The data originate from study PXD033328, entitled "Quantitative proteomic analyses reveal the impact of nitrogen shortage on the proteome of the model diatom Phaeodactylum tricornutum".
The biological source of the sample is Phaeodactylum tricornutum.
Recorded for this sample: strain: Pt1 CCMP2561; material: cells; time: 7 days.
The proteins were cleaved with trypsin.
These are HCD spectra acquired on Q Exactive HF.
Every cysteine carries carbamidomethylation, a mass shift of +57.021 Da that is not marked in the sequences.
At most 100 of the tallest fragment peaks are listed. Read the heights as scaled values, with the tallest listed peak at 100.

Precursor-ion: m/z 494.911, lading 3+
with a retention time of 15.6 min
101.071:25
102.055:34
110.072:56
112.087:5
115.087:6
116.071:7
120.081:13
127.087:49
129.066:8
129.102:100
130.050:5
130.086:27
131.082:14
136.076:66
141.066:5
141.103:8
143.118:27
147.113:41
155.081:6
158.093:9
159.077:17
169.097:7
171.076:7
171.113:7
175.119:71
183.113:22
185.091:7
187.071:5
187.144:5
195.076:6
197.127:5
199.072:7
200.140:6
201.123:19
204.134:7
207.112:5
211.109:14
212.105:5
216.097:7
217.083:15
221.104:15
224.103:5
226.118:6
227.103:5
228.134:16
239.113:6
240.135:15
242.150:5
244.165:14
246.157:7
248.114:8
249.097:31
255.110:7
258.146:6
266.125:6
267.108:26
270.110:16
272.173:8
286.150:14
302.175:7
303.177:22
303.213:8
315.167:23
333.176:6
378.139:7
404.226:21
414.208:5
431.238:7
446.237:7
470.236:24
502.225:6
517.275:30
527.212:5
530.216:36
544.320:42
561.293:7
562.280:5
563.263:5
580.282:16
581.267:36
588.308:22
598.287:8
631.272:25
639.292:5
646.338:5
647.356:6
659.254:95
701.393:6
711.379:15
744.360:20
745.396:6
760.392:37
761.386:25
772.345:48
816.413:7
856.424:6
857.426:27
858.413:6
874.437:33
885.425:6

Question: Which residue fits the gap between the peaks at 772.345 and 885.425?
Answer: The gap comes to 113.080. The residue that fits is leucine or isoleucine (L/I), residue mass 113.084.

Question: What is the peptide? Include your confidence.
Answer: DREEELIQHEGK
Chance of being right: 99%

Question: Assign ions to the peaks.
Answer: 129.10 is y1-H2O, 659.25 is b5, 110.07 is immonium H, 772.35 is b6, 147.11 is y1, 530.22 is b4, 581.27 is y5-NH3, 102.06 is immonium E, 130.09 is y1-NH3, 101.07 is immonium Q, 470.24 is y4, 315.17 is y3-H2O, 404.23 is y7-NH3^2, 580.28 is y5-H2O, 711.38 is y6, 598.29 is y5, 204.13 is y2, 255.11 is b2-NH3, 333.18 is y3, 885.43 is b7, 502.23 is a4, 112.09 is immonium R-NH3

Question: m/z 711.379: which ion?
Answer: For m/z 711.379, the assignment is y6: the last 6 residues (IQHEGK), charge 1+.

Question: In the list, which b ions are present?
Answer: b4, b5, b6 and b7.